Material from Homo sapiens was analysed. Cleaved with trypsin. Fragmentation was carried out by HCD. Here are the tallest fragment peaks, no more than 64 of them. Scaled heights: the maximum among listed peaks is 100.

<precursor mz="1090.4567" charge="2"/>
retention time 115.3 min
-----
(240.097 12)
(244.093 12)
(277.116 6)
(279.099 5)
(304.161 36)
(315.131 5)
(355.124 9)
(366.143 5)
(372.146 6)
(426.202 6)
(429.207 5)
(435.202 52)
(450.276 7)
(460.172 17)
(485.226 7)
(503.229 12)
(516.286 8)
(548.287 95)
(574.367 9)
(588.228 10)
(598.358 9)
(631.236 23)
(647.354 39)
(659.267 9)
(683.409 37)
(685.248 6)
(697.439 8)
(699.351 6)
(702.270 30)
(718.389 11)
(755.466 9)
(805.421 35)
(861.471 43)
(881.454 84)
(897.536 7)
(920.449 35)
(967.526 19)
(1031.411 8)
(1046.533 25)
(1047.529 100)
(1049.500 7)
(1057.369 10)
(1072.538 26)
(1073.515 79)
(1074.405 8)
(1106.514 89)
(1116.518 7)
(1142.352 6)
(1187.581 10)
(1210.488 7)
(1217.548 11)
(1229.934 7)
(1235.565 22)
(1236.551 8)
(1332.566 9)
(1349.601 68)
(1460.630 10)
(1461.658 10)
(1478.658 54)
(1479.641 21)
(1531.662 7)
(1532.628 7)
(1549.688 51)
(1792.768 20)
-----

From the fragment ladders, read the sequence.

Charge 2+ and m/z 1090.4567 put the neutral mass of the precursor at 2178.899 Da.

y fragments, read from the C-terminus, starting with one water and one proton (19.018):
y2 304.161: +285.143 = a gap (could be E + R, or V + W, in either order)
y3 435.202: +131.041 = M
y4 548.287: +113.085 = L/I
y5 647.354: +99.067 = V
y6 718.389: +71.035 = A
y7 805.421: +87.032 = S
y8 920.449: +115.028 = D
y9 1049.500: +129.051 = E
y10 1106.514: +57.014 = G
y11 1235.565: +129.051 = E
y12 1349.601: +114.036 = N
y13 1478.658: +129.057 = E
y14 1549.688: +71.030 = A
y16 1792.768: +243.080 = a gap (could be D + Q, or E + N, in either order)
Subtract the last y ion from the whole peptide (MH+): 387.14 = a gap, left open

Here is the b series, read from the N-terminus and starting from a proton (1.007):
b? 631.236: +630.229 = a gap, left open
b? 702.270: +71.034 = A
b? 1074.405: +372.135 = a gap, left open

Reading, N- to C-terminus: [gap 387.14][gap 243.080]AENEGEDSAVLM[gap 285.143] (unresolved stretches are given as masses). Leu and Ile weigh the same, so both are written L.

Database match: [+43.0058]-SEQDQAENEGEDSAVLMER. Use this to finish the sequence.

- [+43.0058]-SEQ: calculated 387.139, observed 387.14
- DQ: calculated 243.086, observed 243.080
- ER: calculated 285.144, observed 285.143
Peptide mass: 2178.897 Da (calculated).

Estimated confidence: 99%
Explained peaks: 304.161: y2, 435.202: y3, 548.287: y4, 647.354: y5, 718.389: y6, 805.421: y7, 920.449: y8, 1049.500: y9, 1106.514: y10, 1235.565: y11, 1349.601: y12, 1478.658: y13, 1549.688: y14, 1792.768: y16, 631.236: b5, 702.270: b6, 1074.405: b9, 1217.548: y11-H2O, 1332.566: y12-NH3, 1460.630: y13-H2O, 1531.662: y14-H2O, 1532.628: y14-NH3, 685.248: b6-NH3, 1057.369: b9-NH3, 244.093: int QD, 315.131: int DQA